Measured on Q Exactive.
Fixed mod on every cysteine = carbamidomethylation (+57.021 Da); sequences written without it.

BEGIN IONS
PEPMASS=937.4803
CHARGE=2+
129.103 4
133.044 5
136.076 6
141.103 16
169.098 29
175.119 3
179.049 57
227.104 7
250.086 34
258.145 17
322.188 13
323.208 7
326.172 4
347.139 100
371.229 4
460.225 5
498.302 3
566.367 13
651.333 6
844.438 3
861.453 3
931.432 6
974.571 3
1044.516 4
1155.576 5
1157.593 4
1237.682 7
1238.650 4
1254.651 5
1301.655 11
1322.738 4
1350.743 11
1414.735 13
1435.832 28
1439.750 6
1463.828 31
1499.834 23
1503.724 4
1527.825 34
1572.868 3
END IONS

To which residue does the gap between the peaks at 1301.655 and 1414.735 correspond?
Peak-to-peak difference 113.080; matches leucine or isoleucine (L/I), residue mass 113.084.

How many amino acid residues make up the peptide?
Peptide length = 17 residues.

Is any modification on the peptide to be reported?
Yes, it carries oxidation on M8.

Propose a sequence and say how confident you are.
SGLLGQVM[+15.9949]LDRDIIPAC
Posterior probability: 99%

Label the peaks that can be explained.
347.139  y3
179.049  y1
250.086  y2
1527.825  b14
1463.828  b14-CH4SO
169.098  int(PA)
1499.834  a14
258.145  b3
141.103  int(PA-CO)
1414.735  b13
1350.743  b13-CH4SO
1301.655  b12
651.333  b12^2
1439.750  y13-CH4SO
460.225  y4
133.044  imm C(cam)
1254.651  y11-CH4SO
1155.576  y10-CH4SO
371.229  b4
1503.724  y13
844.438  y7
498.302  int(RDII)

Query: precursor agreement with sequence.
Calculated m/z: 937.4792; error: +1.2 ppm.

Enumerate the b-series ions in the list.
b3, b4, b12, b13 and b14.